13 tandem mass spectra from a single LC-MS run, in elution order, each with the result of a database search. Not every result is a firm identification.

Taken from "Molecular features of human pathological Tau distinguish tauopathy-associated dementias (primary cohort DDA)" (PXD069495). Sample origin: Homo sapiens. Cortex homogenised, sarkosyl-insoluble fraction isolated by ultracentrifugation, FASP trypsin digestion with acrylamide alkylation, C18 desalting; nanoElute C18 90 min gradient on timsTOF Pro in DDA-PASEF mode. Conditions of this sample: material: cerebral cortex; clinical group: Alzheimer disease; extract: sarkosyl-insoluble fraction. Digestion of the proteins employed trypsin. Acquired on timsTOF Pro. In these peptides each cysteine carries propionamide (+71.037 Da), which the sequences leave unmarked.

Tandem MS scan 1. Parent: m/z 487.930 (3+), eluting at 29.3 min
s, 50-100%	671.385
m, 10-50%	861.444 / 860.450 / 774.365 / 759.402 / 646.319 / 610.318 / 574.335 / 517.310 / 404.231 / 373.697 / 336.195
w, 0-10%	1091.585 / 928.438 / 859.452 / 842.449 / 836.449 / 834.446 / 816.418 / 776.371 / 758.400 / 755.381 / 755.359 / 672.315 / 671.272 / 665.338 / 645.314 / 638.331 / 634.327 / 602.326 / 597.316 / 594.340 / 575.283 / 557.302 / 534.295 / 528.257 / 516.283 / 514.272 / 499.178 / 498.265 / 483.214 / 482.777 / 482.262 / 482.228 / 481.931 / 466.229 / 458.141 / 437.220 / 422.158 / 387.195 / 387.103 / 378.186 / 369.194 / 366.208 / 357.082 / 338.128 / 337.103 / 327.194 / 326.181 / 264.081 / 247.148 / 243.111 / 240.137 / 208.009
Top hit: QELEKYPGIQTR
Reliability: almost certain
Interpreted peaks: 671.385 [y6] | 574.335 [y5] | 774.365 [b6-NH3] | 517.310 [y4] | 610.318 [b5-H2O] | 336.195 [y6^2] | 928.438 [b8-NH3] | 534.295 [LEKY internal] | 834.446 [y7] | 387.195 [y3-NH3] | 482.228 [b4-H2O] | 1091.585 [y9] | 483.214 [b4-NH3] | 557.302 [y5-NH3] | 327.194 [y6-H2O^2]

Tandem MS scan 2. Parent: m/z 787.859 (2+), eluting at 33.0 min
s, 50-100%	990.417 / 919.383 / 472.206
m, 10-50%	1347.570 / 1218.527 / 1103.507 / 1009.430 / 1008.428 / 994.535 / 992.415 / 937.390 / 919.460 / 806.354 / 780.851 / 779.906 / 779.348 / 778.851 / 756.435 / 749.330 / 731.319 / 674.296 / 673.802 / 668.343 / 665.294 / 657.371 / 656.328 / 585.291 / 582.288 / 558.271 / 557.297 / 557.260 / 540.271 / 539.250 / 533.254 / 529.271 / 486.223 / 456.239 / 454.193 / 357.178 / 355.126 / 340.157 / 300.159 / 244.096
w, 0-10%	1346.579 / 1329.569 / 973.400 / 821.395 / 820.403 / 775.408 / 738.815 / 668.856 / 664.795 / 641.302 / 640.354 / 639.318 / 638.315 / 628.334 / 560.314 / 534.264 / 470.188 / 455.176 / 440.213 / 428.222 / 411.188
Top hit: no peptide assigned

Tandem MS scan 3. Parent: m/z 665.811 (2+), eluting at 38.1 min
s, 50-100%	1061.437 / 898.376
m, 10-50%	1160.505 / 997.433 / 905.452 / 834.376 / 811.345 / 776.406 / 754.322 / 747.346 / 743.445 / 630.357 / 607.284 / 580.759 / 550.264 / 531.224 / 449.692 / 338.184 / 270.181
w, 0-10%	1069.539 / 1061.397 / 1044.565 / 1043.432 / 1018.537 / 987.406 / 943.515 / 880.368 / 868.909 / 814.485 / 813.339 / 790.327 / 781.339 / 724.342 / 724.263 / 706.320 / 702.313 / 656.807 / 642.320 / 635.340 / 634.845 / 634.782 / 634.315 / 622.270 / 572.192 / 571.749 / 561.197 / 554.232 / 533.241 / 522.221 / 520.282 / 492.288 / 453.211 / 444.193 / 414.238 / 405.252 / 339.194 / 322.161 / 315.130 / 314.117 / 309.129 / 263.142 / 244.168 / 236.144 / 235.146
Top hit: GLVYSGM(+15.99)GPDYR
Reliability: almost certain
Interpreted peaks: 898.376 [y8] | 1061.437 [y9] | 811.345 [y7] | 834.376 [y8-CH4SO] | 607.284 [y5] | 338.184 [y2] | 747.346 [y7-CH4SO] | 1160.505 [y10] | 531.224 [y9^2] | 550.264 [y4] | 754.322 [y6] | 270.181 [b3] | 580.759 [y10^2] | 449.692 [y8^2] | 880.368 [y8-H2O] | 263.142 [VY internal] | 1043.432 [y9-H2O] | 522.221 [y9-H2O^2] | 571.749 [y10-H2O^2] | 235.146 [VY-CO internal] | 520.282 [b5] | 533.241 [y4-NH3] | 724.342 [b7] | 706.320 [b7-H2O] | 656.807 [parent-H2O^2] | 453.211 [y3]

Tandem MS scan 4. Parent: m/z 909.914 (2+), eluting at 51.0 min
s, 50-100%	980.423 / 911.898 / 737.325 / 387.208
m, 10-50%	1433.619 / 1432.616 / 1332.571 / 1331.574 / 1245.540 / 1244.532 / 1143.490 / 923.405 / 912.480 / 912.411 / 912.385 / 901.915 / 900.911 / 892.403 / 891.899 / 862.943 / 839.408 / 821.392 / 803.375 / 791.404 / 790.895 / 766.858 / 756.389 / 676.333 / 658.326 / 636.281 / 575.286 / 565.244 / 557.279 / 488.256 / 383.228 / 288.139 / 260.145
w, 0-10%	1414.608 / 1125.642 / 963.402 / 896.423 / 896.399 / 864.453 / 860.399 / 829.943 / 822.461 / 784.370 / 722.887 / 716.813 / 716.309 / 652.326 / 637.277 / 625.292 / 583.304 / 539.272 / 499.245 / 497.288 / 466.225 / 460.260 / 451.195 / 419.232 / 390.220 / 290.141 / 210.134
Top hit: CIVTSTYGWTANM(+15.99)ER
Reliability: almost certain
Interpreted peaks: 737.325 [y6] | 980.423 [y8] | 387.208 [b3] | 288.139 [b2] | 1143.490 [y9] | 260.145 [a2] | 488.256 [b4] | 1433.619 [y12 13C] | 636.281 [y5] | 1432.616 [y12] | 565.244 [y4] | 923.405 [y7] | 658.326 [b6-H2O] | 557.279 [b5-H2O] | 676.333 [b6] | 1244.532 [y10] | 1331.574 [y11] | 900.911 [parent-H2O^2] | 575.286 [b5] | 821.392 [b7-H2O] | 839.408 [b7] | 963.402 [y8-NH3] | 460.260 [a4] | 896.423 [b8] | 716.813 [y12^2] | 1414.608 [y12-H2O] | 451.195 [y3]

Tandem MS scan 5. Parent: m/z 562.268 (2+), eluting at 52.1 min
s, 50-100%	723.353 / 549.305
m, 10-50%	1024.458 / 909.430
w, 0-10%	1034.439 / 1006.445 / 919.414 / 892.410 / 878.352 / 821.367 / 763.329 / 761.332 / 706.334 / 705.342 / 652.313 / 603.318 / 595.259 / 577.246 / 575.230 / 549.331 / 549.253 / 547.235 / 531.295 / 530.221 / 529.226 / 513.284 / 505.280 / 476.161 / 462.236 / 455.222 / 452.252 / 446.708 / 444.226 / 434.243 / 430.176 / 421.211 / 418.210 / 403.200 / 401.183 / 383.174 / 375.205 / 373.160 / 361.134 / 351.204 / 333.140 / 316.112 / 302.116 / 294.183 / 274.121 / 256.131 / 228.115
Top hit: VDWCPTGFK
Reliability: almost certain
Interpreted peaks: 549.305 [y5] | 723.353 [y6] | 1024.458 [y8] | 909.430 [y7] | 452.252 [y4] | 446.708 [y7-NH3^2] | 351.204 [y3] | 531.295 [y5-H2O] | 455.222 [y7^2] | 403.200 [PTGF internal] | 361.134 [WC internal] | 705.342 [y6-H2O] | 401.183 [b3] | 333.140 [WC-CO internal] | 476.161 [DWC internal] | 274.121 [DW-CO internal] | 302.116 [DW internal] | 1006.445 [y8-H2O] | 547.235 [a4] | 430.176 [CPTG internal] | 294.183 [y2] | 434.243 [y4-H2O] | 892.410 [y7-NH3] | 256.131 [PTG internal] | 575.230 [b4] | 383.174 [b3-H2O]

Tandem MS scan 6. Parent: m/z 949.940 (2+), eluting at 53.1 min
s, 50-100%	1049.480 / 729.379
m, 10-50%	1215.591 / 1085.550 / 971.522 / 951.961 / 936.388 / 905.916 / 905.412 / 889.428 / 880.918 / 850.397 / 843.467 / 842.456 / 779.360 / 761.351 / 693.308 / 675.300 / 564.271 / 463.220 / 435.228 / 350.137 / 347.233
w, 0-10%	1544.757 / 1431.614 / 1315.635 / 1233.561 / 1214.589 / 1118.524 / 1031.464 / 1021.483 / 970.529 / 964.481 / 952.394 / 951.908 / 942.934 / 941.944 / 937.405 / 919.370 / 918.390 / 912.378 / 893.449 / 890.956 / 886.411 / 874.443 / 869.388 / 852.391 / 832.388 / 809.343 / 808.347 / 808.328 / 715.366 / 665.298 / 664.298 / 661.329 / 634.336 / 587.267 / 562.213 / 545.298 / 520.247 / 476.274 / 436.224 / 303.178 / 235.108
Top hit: YADLTEDQLP(+15.99)SCESLK
Reliability: less likely
Interpreted peaks: 1049.480 [b9] | 850.397 [y7] | 350.137 [b3] | 463.220 [b4] | 936.388 [b8] | 564.271 [b5] | 693.308 [b6] | 347.233 [y3] | 675.300 [b6-H2O] | 435.228 [a4] | 1031.464 [b9-H2O] | 918.390 [b8-H2O] | 476.274 [y4] | 808.328 [b7] | 235.108 [b2] | 1021.483 [a9] | 832.388 [y7-H2O] | 919.370 [b8-NH3]

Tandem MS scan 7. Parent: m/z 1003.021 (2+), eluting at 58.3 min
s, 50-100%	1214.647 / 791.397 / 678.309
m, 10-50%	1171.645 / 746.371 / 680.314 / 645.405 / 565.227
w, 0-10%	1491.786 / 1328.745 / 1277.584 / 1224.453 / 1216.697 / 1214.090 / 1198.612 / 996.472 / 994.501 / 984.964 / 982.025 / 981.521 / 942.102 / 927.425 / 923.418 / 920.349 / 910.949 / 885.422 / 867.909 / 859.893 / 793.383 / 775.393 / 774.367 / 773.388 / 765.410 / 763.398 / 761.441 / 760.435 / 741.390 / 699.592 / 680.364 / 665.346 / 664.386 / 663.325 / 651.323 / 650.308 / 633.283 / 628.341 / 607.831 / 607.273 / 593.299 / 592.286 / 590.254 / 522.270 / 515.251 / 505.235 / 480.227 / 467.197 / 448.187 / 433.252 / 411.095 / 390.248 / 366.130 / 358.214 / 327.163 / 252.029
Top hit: IAQSDYIPTQQDVLR(+0.98)TR
Reliability: less likely
Alternatives: IAQSDYIPTQQDVLRTR(+0.98) [less likely]
Interpreted peaks (first sequence): 1214.647 [y10] | 678.309 [b6] | 791.397 [b7] | 645.405 [y5] | 763.398 [a7] | 515.251 [b5] | 774.367 [b7-NH3] | 994.501 [parent-NH3^2] | 607.831 [y10^2] | 910.949 [y15^2] | 433.252 [y3] | 773.388 [b7-H2O] | 366.130 [SDY internal] | 760.435 [y6]

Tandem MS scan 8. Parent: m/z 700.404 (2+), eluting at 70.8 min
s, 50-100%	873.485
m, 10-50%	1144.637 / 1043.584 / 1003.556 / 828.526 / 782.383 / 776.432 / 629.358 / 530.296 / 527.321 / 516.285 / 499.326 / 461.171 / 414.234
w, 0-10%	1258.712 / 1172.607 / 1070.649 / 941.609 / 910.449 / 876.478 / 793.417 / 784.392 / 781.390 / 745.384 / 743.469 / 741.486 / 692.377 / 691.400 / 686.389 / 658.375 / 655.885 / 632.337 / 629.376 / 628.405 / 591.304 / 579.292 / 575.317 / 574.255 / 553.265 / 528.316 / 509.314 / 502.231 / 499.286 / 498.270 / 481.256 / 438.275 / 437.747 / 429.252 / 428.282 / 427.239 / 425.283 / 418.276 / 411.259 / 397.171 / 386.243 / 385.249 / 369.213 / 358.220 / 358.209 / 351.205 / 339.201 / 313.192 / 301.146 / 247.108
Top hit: AALTGLPFVTAPNK
Reliability: almost certain
Interpreted peaks: 873.485 [y8] | 1043.584 [y10] | 414.234 [b5] | 1144.637 [y11] | 527.321 [b6] | 530.296 [y5] | 629.358 [y6] | 516.285 [PFVTA internal] | 776.432 [y7] | 499.326 [a6] | 509.314 [b6-H2O] | 358.209 [y3] | 429.252 [y4] | 386.243 [a5] | 369.213 [TGLP internal] | 691.400 [parent-H2O^2] | 339.201 [b4-H2O] | 655.885 [y13-H2O^2]

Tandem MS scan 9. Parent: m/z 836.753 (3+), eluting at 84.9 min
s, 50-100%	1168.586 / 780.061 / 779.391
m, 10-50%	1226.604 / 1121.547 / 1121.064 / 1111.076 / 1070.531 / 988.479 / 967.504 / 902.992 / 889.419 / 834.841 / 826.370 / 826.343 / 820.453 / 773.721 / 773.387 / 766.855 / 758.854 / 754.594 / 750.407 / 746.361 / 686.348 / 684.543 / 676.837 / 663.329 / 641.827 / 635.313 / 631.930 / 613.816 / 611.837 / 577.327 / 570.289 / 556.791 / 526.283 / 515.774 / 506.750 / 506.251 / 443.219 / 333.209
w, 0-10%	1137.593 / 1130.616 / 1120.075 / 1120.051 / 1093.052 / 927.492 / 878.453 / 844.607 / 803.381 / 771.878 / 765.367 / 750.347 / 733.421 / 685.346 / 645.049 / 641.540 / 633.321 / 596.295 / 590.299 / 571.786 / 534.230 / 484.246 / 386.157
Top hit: ATPTYGDLNHLVSATM(+15.99)SGVTTSLR
Reliability: highly likely
Interpreted peaks: 779.391 [y15-H2O^2] | 1168.586 [y22^2] | 1226.604 [y12] | 967.504 [y9] | 1121.547 [y11-H2O] | 577.327 [y5] | 676.837 [b13-NH3^2] | 570.289 [y11^2] | 820.453 [y8] | 663.329 [y13^2] | 613.816 [y12^2] | 641.827 [b12^2] | 685.346 [b13^2] | 1120.051 [y21^2] | 633.321 [b12-NH3^2] | 733.421 [y7] | 484.246 [y9^2]

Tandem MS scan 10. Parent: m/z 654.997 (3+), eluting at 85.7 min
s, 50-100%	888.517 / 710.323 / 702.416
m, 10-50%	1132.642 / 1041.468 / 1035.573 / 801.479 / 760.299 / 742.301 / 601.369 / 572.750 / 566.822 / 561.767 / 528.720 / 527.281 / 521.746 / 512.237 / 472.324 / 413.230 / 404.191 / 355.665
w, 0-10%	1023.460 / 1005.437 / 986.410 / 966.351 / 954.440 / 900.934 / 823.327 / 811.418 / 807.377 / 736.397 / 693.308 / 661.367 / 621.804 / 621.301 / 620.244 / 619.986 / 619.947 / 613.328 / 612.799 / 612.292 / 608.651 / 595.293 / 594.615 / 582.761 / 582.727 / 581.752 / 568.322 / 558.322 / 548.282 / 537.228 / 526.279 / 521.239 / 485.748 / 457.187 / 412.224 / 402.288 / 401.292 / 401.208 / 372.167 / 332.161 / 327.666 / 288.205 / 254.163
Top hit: unidentified

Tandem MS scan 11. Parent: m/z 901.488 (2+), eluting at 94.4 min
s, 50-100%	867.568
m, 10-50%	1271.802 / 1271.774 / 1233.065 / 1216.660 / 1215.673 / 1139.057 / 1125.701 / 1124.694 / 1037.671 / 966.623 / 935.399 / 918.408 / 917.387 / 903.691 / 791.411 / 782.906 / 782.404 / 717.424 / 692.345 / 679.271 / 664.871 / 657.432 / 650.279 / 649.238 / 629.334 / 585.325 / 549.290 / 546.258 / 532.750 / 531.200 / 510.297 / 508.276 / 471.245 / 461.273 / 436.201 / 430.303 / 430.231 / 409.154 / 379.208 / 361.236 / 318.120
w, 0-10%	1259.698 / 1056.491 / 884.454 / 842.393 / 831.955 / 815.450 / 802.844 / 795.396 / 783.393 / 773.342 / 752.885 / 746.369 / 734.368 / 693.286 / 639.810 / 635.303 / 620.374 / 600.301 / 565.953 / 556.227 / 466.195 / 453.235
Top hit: GGGCGQFSAVPLNLIGLK
Reliability: highly likely
Interpreted peaks: 867.568 [y8] | 935.399 [b10] | 1124.694 [y11] | 966.623 [y9] | 531.200 [b6] | 1271.774 [y12] | 657.432 [y6] | 430.303 [y4] | 917.387 [b10-H2O] | 1037.671 [y10]

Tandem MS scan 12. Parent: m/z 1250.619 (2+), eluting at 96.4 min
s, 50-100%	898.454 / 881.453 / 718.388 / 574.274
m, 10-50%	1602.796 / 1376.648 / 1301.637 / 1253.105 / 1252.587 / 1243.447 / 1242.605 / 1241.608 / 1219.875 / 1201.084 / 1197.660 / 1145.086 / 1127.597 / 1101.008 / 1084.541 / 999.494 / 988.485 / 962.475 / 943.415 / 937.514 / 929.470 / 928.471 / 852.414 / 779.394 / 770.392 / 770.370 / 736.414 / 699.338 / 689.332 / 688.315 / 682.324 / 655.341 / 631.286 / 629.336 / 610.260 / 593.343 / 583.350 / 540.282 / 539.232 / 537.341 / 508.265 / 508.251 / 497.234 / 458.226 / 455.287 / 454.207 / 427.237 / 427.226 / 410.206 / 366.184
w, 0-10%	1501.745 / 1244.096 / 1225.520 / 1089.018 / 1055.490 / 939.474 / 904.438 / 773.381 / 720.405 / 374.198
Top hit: AGNLASGGAAGATSLCFVYPLDFAR
Reliability: highly likely
Interpreted peaks: 718.388 [y6] | 881.453 [y7] | 898.454 [b12] | 1301.637 [y10] | 497.234 [b6-NH3] | 508.251 [y4] | 770.370 [b10] | 1241.608 [parent-H2O^2] | 427.226 [b5] | 1127.597 [y9] | 682.324 [b9-NH3] | 699.338 [b9] | 999.494 [b13] | 1602.796 [y13] | 410.206 [b5-NH3] | 928.471 [y17-NH3^2] | 1501.745 [y12]

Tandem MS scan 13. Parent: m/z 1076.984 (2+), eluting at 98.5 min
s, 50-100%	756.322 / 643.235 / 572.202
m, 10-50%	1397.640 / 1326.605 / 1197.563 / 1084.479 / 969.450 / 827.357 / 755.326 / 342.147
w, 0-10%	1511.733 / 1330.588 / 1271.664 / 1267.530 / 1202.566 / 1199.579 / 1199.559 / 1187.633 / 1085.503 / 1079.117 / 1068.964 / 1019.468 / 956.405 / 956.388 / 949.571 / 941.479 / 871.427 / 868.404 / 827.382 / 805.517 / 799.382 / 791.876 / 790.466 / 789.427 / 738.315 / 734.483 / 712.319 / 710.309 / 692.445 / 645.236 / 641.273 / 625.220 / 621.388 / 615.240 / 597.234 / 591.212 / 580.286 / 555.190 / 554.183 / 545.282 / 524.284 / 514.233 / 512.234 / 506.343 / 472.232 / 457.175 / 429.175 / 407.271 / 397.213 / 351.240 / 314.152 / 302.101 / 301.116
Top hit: TAFDDAIAELDTLNEDSYK plus a sodium ion in place of a proton (+21.982 Da), site not determined
Reliability: highly likely
Interpreted peaks: 643.235 [b6] | 756.322 [b7] | 572.202 [b5] | 1397.640 [y12] | 1084.479 [y9] | 755.326 [y6] | 1197.563 [y10] | 1326.605 [y11] | 827.357 [b8] | 969.450 [y8] | 457.175 [b4] | 868.404 [y7] | 625.220 [b6-H2O] | 512.234 [y4] | 641.273 [y5] | 956.405 [b9] | 615.240 [a6] | 738.315 [b7-H2O] | 429.175 [a4] | 554.183 [b5-H2O] | 397.213 [y3] | 1267.530 [b12-H2O]